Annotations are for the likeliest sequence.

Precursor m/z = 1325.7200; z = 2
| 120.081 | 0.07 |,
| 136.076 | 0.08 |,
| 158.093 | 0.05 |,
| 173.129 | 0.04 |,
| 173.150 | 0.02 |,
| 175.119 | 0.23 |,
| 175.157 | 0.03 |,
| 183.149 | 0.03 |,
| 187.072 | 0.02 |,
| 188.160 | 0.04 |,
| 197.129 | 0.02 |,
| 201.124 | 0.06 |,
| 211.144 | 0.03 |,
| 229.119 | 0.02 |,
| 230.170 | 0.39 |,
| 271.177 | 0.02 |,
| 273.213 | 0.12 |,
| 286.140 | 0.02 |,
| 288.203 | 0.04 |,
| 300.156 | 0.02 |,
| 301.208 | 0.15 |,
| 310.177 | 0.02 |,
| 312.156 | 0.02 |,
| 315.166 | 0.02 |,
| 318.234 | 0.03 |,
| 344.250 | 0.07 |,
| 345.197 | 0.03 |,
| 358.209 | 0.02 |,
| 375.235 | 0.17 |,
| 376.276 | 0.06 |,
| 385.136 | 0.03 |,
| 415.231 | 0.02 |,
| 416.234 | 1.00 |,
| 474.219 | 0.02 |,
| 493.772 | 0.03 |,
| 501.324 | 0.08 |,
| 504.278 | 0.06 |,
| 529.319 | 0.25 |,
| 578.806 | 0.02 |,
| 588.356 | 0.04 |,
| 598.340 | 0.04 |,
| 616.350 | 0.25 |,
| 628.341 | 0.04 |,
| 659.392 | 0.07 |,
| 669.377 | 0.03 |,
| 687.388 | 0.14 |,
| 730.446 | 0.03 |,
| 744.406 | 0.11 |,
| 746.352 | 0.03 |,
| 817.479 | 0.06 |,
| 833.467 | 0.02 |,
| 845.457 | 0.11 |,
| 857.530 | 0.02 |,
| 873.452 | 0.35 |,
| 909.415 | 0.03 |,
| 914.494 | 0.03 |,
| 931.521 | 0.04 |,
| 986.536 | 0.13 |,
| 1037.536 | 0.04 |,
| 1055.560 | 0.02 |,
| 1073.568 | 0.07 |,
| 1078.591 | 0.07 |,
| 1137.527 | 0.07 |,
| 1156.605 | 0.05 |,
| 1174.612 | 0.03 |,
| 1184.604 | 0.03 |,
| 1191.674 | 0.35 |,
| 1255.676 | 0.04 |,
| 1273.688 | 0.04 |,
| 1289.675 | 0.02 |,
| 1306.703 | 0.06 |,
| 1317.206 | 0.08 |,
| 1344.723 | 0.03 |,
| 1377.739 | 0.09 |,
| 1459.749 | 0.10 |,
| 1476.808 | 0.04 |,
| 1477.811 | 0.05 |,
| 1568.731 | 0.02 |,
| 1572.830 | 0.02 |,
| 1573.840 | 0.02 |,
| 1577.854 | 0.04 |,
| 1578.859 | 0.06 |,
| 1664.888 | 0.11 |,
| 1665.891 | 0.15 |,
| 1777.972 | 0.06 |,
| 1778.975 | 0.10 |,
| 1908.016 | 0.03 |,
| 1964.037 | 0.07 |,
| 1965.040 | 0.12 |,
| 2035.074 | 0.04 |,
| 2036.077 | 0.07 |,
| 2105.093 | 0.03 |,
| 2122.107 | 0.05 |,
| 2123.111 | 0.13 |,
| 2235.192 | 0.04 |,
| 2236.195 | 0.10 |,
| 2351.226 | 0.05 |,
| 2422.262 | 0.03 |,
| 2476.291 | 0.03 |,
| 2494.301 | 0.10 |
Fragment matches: y1 at 175.119, y2 at 288.203, y3 at 375.235, y4 at 504.278, y6 at 730.446, y7 at 817.479, y8 at 931.521, y9 at 1078.591, y10 at 1191.674, y11 at 1306.703, y12 at 1377.739, y13 at 1476.808, y14 at 1577.854, y15 at 1664.888, y16 at 1777.972, y18 at 1964.037, y19 at 2035.074, y20 at 2122.107, y21 at 2235.192, b1 at 301.208, b2 at 416.234, b3 at 529.319, b4 at 616.350, b5 at 687.388, b6 at 744.406, b7 at 873.452, b8 at 986.536, b9 at 1073.568, b10 at 1174.612, b11 at 1273.688, b12 at 1344.723, b13 at 1459.749, b14 at 1572.830, b22 at 2476.291, y1-NH3 at 158.093, y2-NH3 at 271.177, y3-NH3 at 358.209, y8-NH3 at 914.494, y11-NH3 at 1289.675, y20-NH3 at 2105.093, b4-H2O at 598.340, b5-H2O at 669.377, b9-H2O at 1055.560, b10-H2O at 1156.605, b11-H2O at 1255.676, a1 at 273.213, a3 at 501.324, a4 at 588.356, a5 at 659.392, a7 at 845.457, prec-NH3^2 at 1317.206, internal IS-CO at 173.129, internal GE at 187.072, internal IS at 201.124, internal DI at 229.119, internal VAD at 286.140, internal GEI at 300.156, internal NSL at 315.166, Imm-F at 120.081, tag ion at 230.170, y13 13C at 1477.811, b14 13C at 1573.840, y14 13C at 1578.859, y15 13C at 1665.891, y16 13C at 1778.975, y18 13C at 1965.040, y19 13C at 2036.077, y20 13C at 2123.111, y21 13C at 2236.195
Match: [TMT6plex]-ADISAGEISTVADIFNSLIESLR (prob. 99%)
Modified residues: a TMT 6/10/11-plex tag on the N-terminus
Chemical formula: C113[13C]4H193N28[15N]O40
Theoretical neutral mass: 2649.4064 Da
Order taken from the database: none
Likely interfering peptide: [TMT6plex]-ELLSSYDFPGDDIPIVAGSALQALEAIQGGASGQK[TMT6plex] (3+, m/z 1326.05): y1 at 376.276, y7 at 833.467, b7 at 1037.536, b8 at 1184.604, b12 at 1568.731

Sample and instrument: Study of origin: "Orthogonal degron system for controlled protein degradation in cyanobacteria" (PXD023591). Source species: Synechococcus elongatus PCC 7942 = FACHB-805. Acetone precipitation, TFE-assisted reduction/alkylation, trypsin/LysC digestion, C18 StageTip cleanup, TMT labelling and pooling; nanoLC C18 125-min gradient on Q Exactive HF-X, top-15 HCD DDA. Recorded for this sample: strain: PCC 7942; method: TMT labelling, nanoLC-MS/MS Q Exactive HF-X, HCD DDA; mixed conditions: uninduced, 2 h induced, 4 h induced degron system (3 replicates each). The enzyme used for digestion was trypsin.